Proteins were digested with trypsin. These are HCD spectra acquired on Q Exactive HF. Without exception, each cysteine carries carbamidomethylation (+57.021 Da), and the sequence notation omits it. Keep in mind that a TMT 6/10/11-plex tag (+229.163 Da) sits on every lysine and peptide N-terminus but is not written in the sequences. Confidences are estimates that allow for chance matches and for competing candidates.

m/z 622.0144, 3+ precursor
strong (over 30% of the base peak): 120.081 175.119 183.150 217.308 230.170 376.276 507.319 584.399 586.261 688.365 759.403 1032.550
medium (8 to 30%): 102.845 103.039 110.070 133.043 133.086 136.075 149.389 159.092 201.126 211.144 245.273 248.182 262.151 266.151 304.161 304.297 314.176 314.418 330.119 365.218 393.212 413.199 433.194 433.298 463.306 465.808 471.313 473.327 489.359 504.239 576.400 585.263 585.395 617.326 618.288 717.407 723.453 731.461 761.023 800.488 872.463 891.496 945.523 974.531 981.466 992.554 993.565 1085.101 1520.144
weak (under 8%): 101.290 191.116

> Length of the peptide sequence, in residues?
The peptide is 14 residues long.

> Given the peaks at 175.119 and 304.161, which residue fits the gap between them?
Taking the difference yields 129.042, in agreement with glutamate (E), residue mass 129.043.

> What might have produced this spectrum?
QIIFCTLAALAEER - 99%

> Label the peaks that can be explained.
175.119,y1
304.161,y2
504.239,y4
617.326,y5
688.365,y6
759.403,y7
471.313,b2
584.399,b3
731.461,b4
891.496,b5
992.554,b6
974.531,b6-H2O
120.081,F immonium
133.043,C(cam) immonium
230.170,cleaved tag
993.565,b6 13C

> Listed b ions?
b2, b3, b4, b5 and b6.